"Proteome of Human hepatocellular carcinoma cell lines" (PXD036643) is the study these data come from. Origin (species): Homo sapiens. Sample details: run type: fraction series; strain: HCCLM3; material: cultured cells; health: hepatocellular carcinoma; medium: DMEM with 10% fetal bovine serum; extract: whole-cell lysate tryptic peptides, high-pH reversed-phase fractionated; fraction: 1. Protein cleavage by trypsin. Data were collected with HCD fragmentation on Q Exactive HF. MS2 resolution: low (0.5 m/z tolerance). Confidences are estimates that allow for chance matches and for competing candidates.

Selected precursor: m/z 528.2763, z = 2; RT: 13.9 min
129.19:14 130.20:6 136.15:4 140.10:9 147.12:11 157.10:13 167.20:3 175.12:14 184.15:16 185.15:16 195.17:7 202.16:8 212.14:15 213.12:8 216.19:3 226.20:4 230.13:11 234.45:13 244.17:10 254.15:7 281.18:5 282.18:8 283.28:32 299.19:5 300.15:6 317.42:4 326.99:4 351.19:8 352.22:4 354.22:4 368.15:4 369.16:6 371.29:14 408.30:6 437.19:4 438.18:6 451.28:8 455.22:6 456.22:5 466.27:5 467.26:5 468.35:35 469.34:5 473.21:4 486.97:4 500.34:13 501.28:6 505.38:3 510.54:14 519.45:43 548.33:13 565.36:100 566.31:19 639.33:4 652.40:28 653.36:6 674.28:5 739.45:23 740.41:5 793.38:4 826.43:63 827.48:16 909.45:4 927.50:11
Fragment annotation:
- 175.12: y1 +R
- 371.29: y3 +PV
- 468.35: y4 +P
- 565.36: y5 +P
- 283.28: y5++
- 652.40: y6 +S
- 739.45: y7 +S
- 826.43: y8 +S
- 927.50: y9 +T
- 230.13: b2 +QT
- 157.10: y1-H2O
- 354.22: y3-NH3
- 451.28: y4-NH3
- 548.33: y5-NH3
- 909.45: y9-H2O
- 212.14: b2-H2O
- 299.19: b3-H2O
- 300.15: b3-NH3
- 473.21: b5-H2O
- 202.16: a2
- 519.45: prec-H2O++
- 469.34: y4 iso1
- 566.31: y5 iso1
- 653.36: y6 iso1
- 740.41: y7 iso1
- 827.48: y8 iso1
Plausible peptides: {"QTSSSPPPVR": 0.99}
Modified residues: none; Molecular formula: C44H74N14O16; Monoisotopic mass: 1054.5407 Da; Error: -2.5 ppm; Protein's organism: Homo sapiens; Observed mass: 1054.538 Da; Specificity: one end was not made by the enzyme; Residues whose order the peaks leave open: P8-V9